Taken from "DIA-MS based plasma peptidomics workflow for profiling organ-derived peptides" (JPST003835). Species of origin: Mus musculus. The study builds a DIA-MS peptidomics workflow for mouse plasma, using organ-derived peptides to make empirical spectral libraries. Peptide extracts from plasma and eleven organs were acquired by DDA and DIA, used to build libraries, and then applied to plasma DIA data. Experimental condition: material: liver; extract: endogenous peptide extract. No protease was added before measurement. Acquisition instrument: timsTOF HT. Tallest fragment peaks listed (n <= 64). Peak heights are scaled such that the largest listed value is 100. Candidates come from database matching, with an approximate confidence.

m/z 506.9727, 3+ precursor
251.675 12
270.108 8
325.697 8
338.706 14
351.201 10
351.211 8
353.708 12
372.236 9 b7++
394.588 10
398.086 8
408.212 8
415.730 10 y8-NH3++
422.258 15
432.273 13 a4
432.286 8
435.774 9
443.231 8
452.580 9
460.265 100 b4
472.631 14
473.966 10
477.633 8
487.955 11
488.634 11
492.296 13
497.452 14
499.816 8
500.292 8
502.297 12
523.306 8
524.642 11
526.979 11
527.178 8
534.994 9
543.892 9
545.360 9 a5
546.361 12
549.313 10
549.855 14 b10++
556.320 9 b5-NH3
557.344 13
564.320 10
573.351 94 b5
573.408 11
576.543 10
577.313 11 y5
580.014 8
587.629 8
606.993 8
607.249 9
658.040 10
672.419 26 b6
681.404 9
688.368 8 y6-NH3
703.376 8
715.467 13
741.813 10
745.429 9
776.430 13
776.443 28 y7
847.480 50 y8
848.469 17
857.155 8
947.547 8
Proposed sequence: RGVFIVAAKRTPFG (0.90)
Theoretical neutral mass: 1517.8831 Da
Precursor mass error: +8.7 ppm
Intensity explained: 43%
Bonds covered: 6 of 13
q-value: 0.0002
Precursor neutral mass: 1517.896 Da